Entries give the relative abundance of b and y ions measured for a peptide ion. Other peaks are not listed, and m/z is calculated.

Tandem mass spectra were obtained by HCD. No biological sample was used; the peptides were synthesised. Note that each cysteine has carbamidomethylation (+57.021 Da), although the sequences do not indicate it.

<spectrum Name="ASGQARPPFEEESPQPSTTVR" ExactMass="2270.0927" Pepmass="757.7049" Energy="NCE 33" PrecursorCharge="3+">
<mzs>159.076 175.119 274.187 330.687 344.156 375.235 415.194 443.243 456.738 476.283 486.759 521.259 563.315 571.295 585.781 650.302 660.367 693.818 788.426 850.910 885.479 912.469 928.961 964.479 972.511 1028.508 1041.511 1048.998 1057.019 1100.535 1101.553 1170.554 1230.596 1299.596 1359.639 1386.628 1611.740</mzs>
<intensities>8 8 2 7 4 3 2 11 1 4 3 3 7 25 5 4 100 4 8 5 59 5 3 7 16 2 10 1 8 2 5 9 4 10 7 14 1</intensities>
<ion>"b2" "y1" "y2" "y6(2+)" "b4" "y3" "b5" "y8(2+)" "b9(2+)" "y4" "y9(2+)" "b10(2+)" "y5" "b6" "b11(2+)" "b12(2+)" "y6" "b13(2+)" "y7" "y15(2+)" "y8" "b9" "y16(2+)" "y17(2+)" "y9" "y18(2+)" "b10" "b20(2+)" "y19(2+)" "y20(2+)" "y10" "b11" "y11" "b12" "y12" "b13" "b15"</ion>
</spectrum>

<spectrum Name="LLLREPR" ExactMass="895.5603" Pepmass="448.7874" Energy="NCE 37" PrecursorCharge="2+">
<mzs>175.119 227.175 272.172 279.161 335.703 392.245 401.214 496.361 625.403 670.399 722.456 783.484</mzs>
<intensities>86 33 100 2 8 9 43 33 28 6 5 2</intensities>
<ion>"y1" "b2" "y2" "y4(2+)" "y5(2+)" "y6(2+)" "y3" "b4" "b5" "y5" "b6" "y6"</ion>
</spectrum>

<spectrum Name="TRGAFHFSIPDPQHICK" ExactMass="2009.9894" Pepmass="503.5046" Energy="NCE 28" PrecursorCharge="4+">
<mzs>147.113 279.147 307.143 335.675 391.703 409.209 420.228 449.216 452.725 497.742 509.267 531.264 533.283 554.284 557.286 557.793 597.800 615.307 663.833 670.342 671.335 685.345 727.862 782.398 817.410 897.425 904.442 994.477 1017.526</mzs>
<intensities>5 8 13 29 100 19 9 1 45 29 26 2 20 4 26 1 2 63 2 16 8 5 3 13 3 2 2 9 5</intensities>
<ion>"y1" "y4(2+)" "y2" "b6(2+)" "y6(2+)" "b7(2+)" "y3" "y7(2+)" "b8(2+)" "y8(2+)" "b9(2+)" "b14(3+)" "b5" "y9(2+)" "y4" "b10(2+)" "y10(2+)" "b11(2+)" "b12(2+)" "b6" "y11(2+)" "y5" "b13(2+)" "y6" "b7" "y7" "b8" "y8" "b9"</ion>
</spectrum>

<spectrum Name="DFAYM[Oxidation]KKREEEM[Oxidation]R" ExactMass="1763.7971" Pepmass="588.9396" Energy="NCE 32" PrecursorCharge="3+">
<mzs>175.119 263.103 322.154 334.140 433.195 451.197 497.243 528.768 561.290 580.240 593.290 634.808 657.811 716.340 722.332 751.858</mzs>
<intensities>7 78 16 35 11 4 13 2 22 4 4 25 2 56 7 100</intensities>
<ion>"y1" "b2" "y2" "b3" "y6(2+)" "y3" "y7(2+)" "b8(2+)" "y8(2+)" "y4" "b9(2+)" "y9(2+)" "b10(2+)" "y10(2+)" "b11(2+)" "y11(2+)"</ion>
</spectrum>

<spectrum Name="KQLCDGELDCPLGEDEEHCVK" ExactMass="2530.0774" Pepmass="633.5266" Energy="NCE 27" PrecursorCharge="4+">
<mzs>147.113 257.161 370.245 406.212 416.187 438.199 472.729 491.543 543.271 551.727 567.580 608.269 610.258 645.302 656.796 702.324 736.811 794.324 801.356 831.367 850.866 915.388 916.383 944.451 1045.426 1059.478 1102.447 1215.531 1219.508 1312.584</mzs>
<intensities>3 2 7 3 4 14 1 10 3 15 4 12 2 6 100 7 29 24 3 35 11 1 4 7 2 10 10 2 3 3</intensities>
<ion>"y1" "b2" "b3" "y3" "b7(2+)" "y11(3+)" "b8(2+)" "y12(3+)" "y4" "y9(2+)" "y14(3+)" "y10(2+)" "b10(2+)" "b5" "y11(2+)" "b6" "y12(2+)" "y13(2+)" "y6" "b7" "y14(2+)" "y15(2+)" "y7" "b8" "y8" "b9" "y9" "y10" "b10" "y11"</ion>
</spectrum>

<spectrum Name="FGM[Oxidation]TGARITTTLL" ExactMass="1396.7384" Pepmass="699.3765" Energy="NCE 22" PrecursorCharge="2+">
<mzs>132.102 245.186 346.234 352.133 447.281 453.180 526.763 548.329 577.287 597.332 625.842 633.829 737.340 817.514 850.424 888.551 945.573 1046.620 1052.519 1153.567 1250.677 1266.651</mzs>
<intensities>5 51 14 12 9 6 9 8 100 8 6 92 9 5 17 5 12 14 23 55 3 11</intensities>
<ion>"y1" "y2" "y3" "b3" "y4" "b4" "b10(2+)" "y5" "b11(2+)" "y11(2+)" "y12(2+)" "b12(2+)" "b7" "y7" "b8" "y8" "y9" "y10" "b10" "b11" "y12" "b12"</ion>
</spectrum>

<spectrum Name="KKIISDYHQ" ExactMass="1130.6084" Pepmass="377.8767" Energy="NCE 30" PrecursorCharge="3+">
<mzs>129.102 147.076 242.186 257.197 284.135 325.132 370.281 447.199 483.365 502.264 562.226 649.258 762.342</mzs>
<intensities>100 75 8 12 89 7 22 76 6 12 49 75 13</intensities>
<ion>"b2(2+)" "y1" "b4(2+)" "b2" "y2" "y5(2+)" "b3" "y3" "b4" "y8(2+)" "y4" "y5" "y6"</ion>
</spectrum>

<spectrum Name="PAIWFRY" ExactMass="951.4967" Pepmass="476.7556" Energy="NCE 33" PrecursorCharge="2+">
<mzs>169.097 182.081 282.181 338.182 386.219 485.251 671.330 784.414 855.451</mzs>
<intensities>88 3 11 5 2 25 94 91 100</intensities>
<ion>"b2" "y1" "b3" "y2" "b6(2+)" "y3" "y4" "y5" "y6"</ion>
</spectrum>

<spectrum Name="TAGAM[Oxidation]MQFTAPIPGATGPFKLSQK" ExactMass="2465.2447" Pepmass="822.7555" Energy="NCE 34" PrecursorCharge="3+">
<mzs>147.113 173.092 230.114 275.171 301.151 362.203 448.186 452.766 475.287 503.290 538.809 567.319 579.227 603.382 615.846 707.285 847.504 854.354 880.491 904.525 1005.573 1026.438 1076.610 1133.631 1147.587 1230.684 1440.821</mzs>
<intensities>27 21 23 5 11 15 7 5 17 8 6 5 7 13 92 13 22 6 5 25 29 10 10 21 4 100 13</intensities>
<ion>"y1" "b2" "b3" "y2" "b4" "y3" "b5" "y8(2+)" "y4" "y9(2+)" "y10(2+)" "y11(2+)" "b6" "y5" "y12(2+)" "b7" "y7" "b8" "y17(2+)" "y8" "y9" "b10" "y10" "y11" "y22(2+)" "y12" "y14"</ion>
</spectrum>

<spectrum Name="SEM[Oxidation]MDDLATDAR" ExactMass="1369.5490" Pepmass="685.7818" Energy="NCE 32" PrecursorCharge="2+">
<mzs>175.119 217.082 246.156 361.183 364.117 462.231 495.158 533.268 577.744 610.185 642.266 646.352 725.212 761.379 876.406 909.333 1007.446 1154.482</mzs>
<intensities>14 31 100 15 39 32 2 69 12 4 1 45 3 50 85 1 69 13</intensities>
<ion>"y1" "b2" "y2" "y3" "b3" "y4" "b4" "y5" "y10(2+)" "b5" "y11(2+)" "y6" "b6" "y7" "y8" "b8" "y9" "y10"</ion>
</spectrum>

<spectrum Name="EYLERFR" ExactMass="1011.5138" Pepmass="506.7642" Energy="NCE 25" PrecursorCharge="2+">
<mzs>175.119 293.113 304.169 322.187 360.711 406.197 442.243 478.288 535.240 607.331 691.341 720.415 838.409</mzs>
<intensities>25 16 2 12 10 3 100 14 5 4 6 7 10</intensities>
<ion>"y1" "b2" "y4(2+)" "y2" "y5(2+)" "b3" "y6(2+)" "y3" "b4" "y4" "b5" "y5" "b6"</ion>
</spectrum>